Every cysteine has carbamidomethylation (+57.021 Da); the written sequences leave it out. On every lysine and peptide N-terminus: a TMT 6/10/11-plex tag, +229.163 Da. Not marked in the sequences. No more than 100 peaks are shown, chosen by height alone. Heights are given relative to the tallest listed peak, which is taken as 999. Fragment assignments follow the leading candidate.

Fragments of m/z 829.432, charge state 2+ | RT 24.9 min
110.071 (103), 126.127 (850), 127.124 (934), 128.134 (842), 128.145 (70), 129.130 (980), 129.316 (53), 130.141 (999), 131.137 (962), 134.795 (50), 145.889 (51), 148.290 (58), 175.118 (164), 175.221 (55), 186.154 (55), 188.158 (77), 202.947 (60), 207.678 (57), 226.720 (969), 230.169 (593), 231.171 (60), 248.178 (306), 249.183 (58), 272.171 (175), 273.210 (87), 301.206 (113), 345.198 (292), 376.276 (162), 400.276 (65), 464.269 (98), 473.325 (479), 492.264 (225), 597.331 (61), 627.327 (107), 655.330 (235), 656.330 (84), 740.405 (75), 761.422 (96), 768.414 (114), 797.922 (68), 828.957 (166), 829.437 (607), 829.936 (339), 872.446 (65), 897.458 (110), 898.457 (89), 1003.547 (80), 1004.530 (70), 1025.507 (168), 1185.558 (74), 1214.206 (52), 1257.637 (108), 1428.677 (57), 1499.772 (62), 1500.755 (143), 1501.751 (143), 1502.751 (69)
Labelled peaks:
376.276: y1
473.325: y2
761.422: y4
1003.547: y6
345.198: b1
492.264: b2
655.330: b3
768.414: b4
897.458: b5
1025.507: b6
872.446: y5-H2O
464.269: a2
829.437: parent^2
230.169: cleaved tag
126.127: reporter
127.124: reporter
128.134: reporter
129.130: reporter
130.141: reporter
131.137: reporter
231.171: cleaved tag iso1
656.330: b3 iso1
829.936: parent^2 iso1
898.457: b5 iso1
Best candidate: DFYLEQCPK [very strong]
Explained intensity: 71%
Precursor neutral mass: 1656.849 Da
Residues the ladder does not order: none

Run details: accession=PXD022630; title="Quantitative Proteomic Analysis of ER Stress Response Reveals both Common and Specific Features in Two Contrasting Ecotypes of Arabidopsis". Biological source: Arabidopsis thaliana. Sample details: material: whole seedlings. Digestion was done with trypsin. Spectra were acquired by HCD fragmentation; the instrument was Q Exactive.